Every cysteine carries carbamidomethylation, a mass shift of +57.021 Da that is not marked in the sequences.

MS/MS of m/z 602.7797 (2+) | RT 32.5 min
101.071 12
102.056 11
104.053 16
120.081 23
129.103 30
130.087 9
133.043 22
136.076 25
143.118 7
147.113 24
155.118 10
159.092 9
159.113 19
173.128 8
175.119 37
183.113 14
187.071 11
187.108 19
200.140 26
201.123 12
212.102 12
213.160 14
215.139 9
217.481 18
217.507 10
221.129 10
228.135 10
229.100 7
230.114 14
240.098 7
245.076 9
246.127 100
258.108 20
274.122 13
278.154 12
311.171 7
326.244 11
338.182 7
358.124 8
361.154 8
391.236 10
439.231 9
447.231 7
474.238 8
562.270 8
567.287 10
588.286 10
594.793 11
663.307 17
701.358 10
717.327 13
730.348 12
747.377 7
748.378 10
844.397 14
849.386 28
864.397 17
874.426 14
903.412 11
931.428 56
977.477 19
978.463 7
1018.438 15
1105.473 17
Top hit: CLSNYQTYR
Estimated confidence: probable
Molecular formula: C51H77N15O17S
Intensity explained: 33%
Cleavages seen: 7 of 8
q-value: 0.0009
Taxon: Mus musculus
Precursor neutral mass: 1203.545 Da
Ion assignments: 246.13 = a2, 931.43 = y7, 175.12 = y1, 136.08 = immonium Y, 133.04 = a1, 844.40 = y6, 274.12 = b2, 730.35 = y5, 101.07 = immonium Q, 567.29 = y4, 439.23 = y3, 361.15 = b3, 338.18 = y2

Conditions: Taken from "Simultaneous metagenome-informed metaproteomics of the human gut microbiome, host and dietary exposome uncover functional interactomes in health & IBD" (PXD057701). Species listed for the study: Homo sapiens and Mus musculus. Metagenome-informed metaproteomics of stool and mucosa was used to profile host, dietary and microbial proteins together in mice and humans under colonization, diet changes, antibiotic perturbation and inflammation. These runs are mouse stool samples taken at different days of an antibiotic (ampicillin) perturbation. The proteins underwent trypsin digestion. Fragmentation method: HCD.